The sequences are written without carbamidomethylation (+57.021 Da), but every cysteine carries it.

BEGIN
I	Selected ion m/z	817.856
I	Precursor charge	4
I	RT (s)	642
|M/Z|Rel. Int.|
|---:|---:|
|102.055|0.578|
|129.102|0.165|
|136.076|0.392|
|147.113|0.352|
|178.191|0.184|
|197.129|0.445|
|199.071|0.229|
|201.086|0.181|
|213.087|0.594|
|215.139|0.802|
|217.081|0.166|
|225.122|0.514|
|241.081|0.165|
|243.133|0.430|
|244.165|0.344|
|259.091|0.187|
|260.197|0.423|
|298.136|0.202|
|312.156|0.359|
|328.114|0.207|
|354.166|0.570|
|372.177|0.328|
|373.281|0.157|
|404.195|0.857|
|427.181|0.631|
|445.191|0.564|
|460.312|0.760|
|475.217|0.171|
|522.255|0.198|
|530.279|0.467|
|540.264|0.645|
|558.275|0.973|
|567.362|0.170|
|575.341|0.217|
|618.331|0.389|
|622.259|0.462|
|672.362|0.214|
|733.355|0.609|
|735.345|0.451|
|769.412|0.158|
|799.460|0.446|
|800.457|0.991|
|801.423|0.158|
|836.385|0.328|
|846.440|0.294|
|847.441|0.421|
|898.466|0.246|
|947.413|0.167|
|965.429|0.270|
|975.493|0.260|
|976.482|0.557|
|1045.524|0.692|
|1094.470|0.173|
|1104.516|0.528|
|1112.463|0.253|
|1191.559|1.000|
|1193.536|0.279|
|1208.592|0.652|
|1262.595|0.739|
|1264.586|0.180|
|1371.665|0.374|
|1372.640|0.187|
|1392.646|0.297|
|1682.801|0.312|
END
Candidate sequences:
* ESASQHITEEEDDDPDVYYFESDHVALK, 90%
PTMs: none | Intensity explained: 36% | Bonds covered: 11 of 27 | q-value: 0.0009 | Measured neutral mass: 3267.395 Da | Residues the ladder does not order: E1-S2, A3-S4, Q5-D14, P15-V17, S22-D23, H24-A26
Peak annotations: a1 = 102.055, y1-H2O = 129.102, Imm-Y = 136.076, y1 = 147.113, b2-H2O = 199.071, b2 = 217.081, y2 = 260.197, int PDV = 312.156, int DDP = 328.114, int DPDV = 427.181, int PDVY = 475.217, y5 = 567.362, b6-H2O = 622.259, b7-H2O = 735.345, y7 = 769.412, b8-H2O = 836.385, y8 = 898.466, y24+++ = 965.429, y9 = 1045.524, b10-H2O = 1094.470, b19++ = 1112.463, y10-NH3 = 1191.559, y10 = 1208.592, y11 = 1371.665, y14 = 1682.801

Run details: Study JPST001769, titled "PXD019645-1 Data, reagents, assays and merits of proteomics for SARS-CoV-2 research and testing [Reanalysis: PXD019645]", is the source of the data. The digest was prepared with trypsin. Instrument = Orbitrap Fusion Lumos.